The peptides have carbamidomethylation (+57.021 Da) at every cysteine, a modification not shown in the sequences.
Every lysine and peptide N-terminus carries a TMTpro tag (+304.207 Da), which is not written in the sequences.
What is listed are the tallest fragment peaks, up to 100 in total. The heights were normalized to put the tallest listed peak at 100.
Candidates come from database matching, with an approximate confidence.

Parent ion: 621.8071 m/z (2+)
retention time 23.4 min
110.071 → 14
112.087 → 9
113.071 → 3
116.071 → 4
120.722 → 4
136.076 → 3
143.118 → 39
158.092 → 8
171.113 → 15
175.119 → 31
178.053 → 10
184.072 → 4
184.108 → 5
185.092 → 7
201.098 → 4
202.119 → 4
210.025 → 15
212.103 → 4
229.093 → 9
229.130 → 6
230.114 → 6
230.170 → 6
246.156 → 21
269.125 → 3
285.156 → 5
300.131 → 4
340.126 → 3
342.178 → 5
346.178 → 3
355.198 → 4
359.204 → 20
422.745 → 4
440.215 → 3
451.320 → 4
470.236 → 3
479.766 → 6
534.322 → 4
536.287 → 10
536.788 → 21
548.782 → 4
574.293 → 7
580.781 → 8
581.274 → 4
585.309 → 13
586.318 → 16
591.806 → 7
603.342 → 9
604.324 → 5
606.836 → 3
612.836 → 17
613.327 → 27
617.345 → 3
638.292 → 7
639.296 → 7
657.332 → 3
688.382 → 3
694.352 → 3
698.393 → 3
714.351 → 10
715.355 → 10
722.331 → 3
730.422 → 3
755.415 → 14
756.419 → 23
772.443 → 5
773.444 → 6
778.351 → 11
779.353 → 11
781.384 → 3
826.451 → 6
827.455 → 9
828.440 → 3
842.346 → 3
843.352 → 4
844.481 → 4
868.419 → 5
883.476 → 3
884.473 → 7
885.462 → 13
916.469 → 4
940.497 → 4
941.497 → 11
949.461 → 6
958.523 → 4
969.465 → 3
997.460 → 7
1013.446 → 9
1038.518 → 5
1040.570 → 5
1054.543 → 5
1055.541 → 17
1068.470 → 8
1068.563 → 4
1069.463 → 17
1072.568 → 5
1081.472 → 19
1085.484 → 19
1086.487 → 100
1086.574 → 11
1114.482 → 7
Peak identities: {"112.087": "immonium R-NH3", "158.092": "y_1-NH3", "175.119": "y_1", "229.130": "y_2-NH3", "246.156": "y_2", "534.322": "b_3", "694.352": "b_4", "781.384": "b_5", "868.419": "b_6", "969.465": "a_7", "997.460": "b_7"}
Call: GATCSSEAR
Posterior probability: 0.90
Could also be: none
Formula: C42[13C]7H84N14[15N]2O19S; Precursor error: +0.1 ppm; Bonds covered: 6 of 8; Organism: Mus musculus; Order taken from the database: G1-T3

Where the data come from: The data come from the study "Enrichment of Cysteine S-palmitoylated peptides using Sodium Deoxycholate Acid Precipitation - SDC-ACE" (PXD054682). Species listed for the study: Acyrthosiphon pisum and Mus musculus. Sample details: material: tissue membrane protein fraction (pooled TMT mix of six tissues); tmt channels: kidney, heart, brain, liver, brown adipose tissue, white adipose tissue (2 replicates each), tissue mixture; extract: SDC-ACE enriched de-palmitoylated peptides; method: TMTpro labelling, high pH RP fractionation, Orbitrap Exploris 480, HCD; fraction: high pH fraction 05. Digestion: trypsin. Fragmentation by HCD.